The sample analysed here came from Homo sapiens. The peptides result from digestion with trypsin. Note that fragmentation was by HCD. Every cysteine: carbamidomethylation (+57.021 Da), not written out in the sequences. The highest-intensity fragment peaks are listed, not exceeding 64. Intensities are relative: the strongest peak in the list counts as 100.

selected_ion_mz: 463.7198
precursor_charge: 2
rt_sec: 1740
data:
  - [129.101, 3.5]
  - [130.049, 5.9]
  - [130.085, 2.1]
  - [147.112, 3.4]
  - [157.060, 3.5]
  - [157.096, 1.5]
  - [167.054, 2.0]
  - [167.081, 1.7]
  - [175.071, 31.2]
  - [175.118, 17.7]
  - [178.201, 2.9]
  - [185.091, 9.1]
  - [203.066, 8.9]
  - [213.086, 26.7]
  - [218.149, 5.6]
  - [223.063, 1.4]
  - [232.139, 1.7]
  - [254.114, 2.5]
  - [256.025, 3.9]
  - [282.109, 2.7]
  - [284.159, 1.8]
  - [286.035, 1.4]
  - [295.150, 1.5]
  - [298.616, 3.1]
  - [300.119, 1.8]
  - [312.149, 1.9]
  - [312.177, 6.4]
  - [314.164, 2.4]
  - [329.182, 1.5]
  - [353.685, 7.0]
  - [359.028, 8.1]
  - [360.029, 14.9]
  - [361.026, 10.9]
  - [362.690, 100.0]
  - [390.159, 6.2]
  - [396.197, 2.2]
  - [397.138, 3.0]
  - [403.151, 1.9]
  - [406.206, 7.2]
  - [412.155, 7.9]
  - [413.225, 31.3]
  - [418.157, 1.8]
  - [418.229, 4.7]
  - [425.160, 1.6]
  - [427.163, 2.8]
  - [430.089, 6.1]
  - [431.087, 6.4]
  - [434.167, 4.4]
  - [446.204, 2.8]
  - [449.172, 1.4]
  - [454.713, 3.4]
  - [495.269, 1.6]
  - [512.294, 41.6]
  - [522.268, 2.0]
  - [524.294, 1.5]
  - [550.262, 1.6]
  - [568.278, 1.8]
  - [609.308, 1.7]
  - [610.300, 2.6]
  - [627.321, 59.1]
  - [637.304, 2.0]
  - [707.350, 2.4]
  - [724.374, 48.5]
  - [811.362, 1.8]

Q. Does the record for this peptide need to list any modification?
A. No modification to report.

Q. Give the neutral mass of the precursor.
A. First m/z − 1.00728, then × 2: 925.425 Da.

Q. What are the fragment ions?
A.
  175.118 y1
  312.177 y2
  413.225 y3
  512.294 y4
  627.321 y5
  314.164 y5++
  724.374 y6
  362.690 y6++
  406.206 y7++
  203.066 b2
  300.119 b3
  295.150 y2-NH3
  396.197 y3-NH3
  495.269 y4-NH3
  609.308 y5-H2O
  610.300 y5-NH3
  707.350 y6-NH3
  353.685 y6-H2O++
  282.109 b3-H2O
  397.138 b4-H2O
  175.071 a2
  454.713 p-H2O++
  157.096 SP-CO internal
  167.081 SP-H2O internal
  185.091 SP internal
  213.086 PD internal
  550.262 PDVTH internal

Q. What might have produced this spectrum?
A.
- DSPDVTHR | almost certain, 99%

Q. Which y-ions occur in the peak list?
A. y1, y2, y3, y4, y5, y6 and y7.

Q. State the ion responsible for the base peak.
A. m/z 362.690 is assigned as y6++, that is, the last 6 residues (PDVTHR), charge 2+.

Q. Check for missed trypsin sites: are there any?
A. No site was missed.

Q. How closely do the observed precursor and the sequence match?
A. Using the theoretical m/z of 463.7200, one obtains an error of -0.3 ppm.